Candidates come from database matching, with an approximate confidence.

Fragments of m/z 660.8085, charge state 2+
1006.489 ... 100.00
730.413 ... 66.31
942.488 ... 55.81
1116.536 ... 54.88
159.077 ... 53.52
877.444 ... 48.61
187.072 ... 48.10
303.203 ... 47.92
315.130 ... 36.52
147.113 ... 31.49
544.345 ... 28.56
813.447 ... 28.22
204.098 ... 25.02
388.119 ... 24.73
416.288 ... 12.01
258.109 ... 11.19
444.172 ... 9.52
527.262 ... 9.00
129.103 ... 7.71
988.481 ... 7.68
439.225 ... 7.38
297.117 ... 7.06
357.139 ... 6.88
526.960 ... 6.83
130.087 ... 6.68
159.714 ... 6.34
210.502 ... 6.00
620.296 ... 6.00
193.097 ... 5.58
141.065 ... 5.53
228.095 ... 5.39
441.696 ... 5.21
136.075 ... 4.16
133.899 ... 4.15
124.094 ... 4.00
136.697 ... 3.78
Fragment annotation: {"147.113": "y1 +K", "303.203": "y3 +GV", "416.288": "y4 +L", "544.345": "y5 +Q", "730.413": "y7 +AD", "877.444": "y8 +M(ox)", "439.225": "y8++", "1006.489": "y9 +E", "187.072": "b2 +DA", "315.130": "b3 +Q", "444.172": "b4 +E", "129.103": "y1-H2O", "130.087": "y1-NH3", "813.447": "y8-CH4SO", "942.488": "y9-CH4SO", "988.481": "y9-H2O", "1116.536": "y10-H2O", "297.117": "b3-H2O", "159.077": "a2", "258.109": "int(QE)"}
ID: DAQEM(ox)ADQLGVK (0.99)
Molecular formula: C53H89N15O22S
Calculated monoisotopic mass: 1319.6027 Da
Precursor error: -0.2 ppm
Cleavages seen: 8 of 11

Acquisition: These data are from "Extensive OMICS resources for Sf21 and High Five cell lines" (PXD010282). Organisms in this study: Spodoptera frugiperda and Trichoplusia ni. Sample conditions: strain: High Five; material: cells; extract: tryptic peptides, high pH reversed-phase prefractionated; method: MaxQuant Andromeda peak list, HCD FTMS. The sample was digested using trypsin. These are deconvoluted peaks, so an ion of higher charge, the precursor included, can appear at its 1+ m/z.